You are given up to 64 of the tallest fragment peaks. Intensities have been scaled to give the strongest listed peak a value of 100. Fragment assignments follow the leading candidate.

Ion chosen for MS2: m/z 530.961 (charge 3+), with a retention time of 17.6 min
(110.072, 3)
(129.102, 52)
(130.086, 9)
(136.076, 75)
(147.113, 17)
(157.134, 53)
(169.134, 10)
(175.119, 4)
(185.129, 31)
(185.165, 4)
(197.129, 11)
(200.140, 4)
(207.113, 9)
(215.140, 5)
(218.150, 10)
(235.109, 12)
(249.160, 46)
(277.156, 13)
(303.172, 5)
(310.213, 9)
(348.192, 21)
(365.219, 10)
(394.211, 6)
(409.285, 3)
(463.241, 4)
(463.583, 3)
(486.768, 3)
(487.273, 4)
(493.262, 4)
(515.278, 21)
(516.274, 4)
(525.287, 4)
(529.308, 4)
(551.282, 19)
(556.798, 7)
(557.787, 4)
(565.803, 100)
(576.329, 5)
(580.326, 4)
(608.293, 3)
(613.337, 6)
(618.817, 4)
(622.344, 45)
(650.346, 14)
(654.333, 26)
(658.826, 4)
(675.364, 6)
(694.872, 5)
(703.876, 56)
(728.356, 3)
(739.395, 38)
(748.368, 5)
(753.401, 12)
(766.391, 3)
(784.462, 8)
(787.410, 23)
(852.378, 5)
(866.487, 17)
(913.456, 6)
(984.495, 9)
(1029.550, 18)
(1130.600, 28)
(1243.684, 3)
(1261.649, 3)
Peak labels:
* 565.803 = y11++
* 136.076 = imm. Y
* 703.876 = y13++
* 157.134 = a2
* 129.102 = y1-H2O
* 249.160 = internal YI-CO
* 622.344 = y12++
* 739.395 = y14++
* 185.129 = b2
* 1130.600 = y11
* 787.410 = y7
* 515.278 = y10++
* 348.192 = b3
* 551.282 = y5
* 1029.550 = y10
* 147.113 = y1
* 650.346 = y6
* 277.156 = internal YI
* 235.109 = internal AY
* 197.129 = internal IT-H2O
* 365.219 = y3
* 218.150 = y2
* 130.086 = y1-NH3
* 207.113 = internal AY-CO
* 556.798 = y11-H2O++
* 394.211 = y7++
* 613.337 = y12-H2O++
* 694.872 = y13-H2O++
* 215.140 = internal IT
* 493.262 = y14+++
* 200.140 = y2-H2O
* 525.287 = p-NH3+++
* 110.072 = imm. H
* 486.768 = y9++
* 1243.684 = y12
Ranking: {"LAYITGGKHVGEFAK": "99%"}
Modified residues: none; Bonds covered: 12 of 14; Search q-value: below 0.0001; Source protein: Small ribosomal subunit protein eS4 (rps4e, P62428); Stretches of unproven order: G7-K8, G11-E12

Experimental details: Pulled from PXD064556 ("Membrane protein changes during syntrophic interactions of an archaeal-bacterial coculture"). The study covers Nitratidesulfovibrio vulgaris str. Hildenborough and Methanococcus maripaludis S2. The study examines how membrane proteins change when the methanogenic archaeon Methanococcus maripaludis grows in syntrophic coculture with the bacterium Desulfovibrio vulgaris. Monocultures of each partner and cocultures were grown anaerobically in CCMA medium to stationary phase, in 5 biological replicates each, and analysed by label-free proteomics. Experimental condition: treatment: monoculture; material: whole cells; medium: CCMA medium, anaerobic, 37 °C; time: stationary phase. The digesting enzyme was trypsin. Acquisition details: instrument Orbitrap Exploris 480, fragmentation HCD.